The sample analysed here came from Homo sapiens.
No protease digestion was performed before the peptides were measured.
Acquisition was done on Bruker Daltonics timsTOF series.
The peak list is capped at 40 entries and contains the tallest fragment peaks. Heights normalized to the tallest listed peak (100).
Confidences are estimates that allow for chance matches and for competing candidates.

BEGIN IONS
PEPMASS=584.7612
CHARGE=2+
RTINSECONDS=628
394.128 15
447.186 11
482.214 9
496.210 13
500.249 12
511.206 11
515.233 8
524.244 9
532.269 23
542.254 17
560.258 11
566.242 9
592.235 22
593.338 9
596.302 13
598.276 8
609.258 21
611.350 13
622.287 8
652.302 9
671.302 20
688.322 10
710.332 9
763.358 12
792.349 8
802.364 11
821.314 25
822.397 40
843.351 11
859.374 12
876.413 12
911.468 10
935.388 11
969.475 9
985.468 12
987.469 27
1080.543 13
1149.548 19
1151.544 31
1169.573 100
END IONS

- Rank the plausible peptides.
  STNSGIQNGQY
Reliability: 99%

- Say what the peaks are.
  609.258 y5; 447.186 b5; 560.258 b6; 688.322 b7; 802.364 b8; 859.374 b9; 987.469 b10; 592.235 y5-NH3; 542.254 b6-H2O; 671.302 b7-NH3; 969.475 b10-H2O; 532.269 a6

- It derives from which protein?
  E3 ubiquitin-protein ligase XIAP (XIAP, P98170), residues 105 to 115.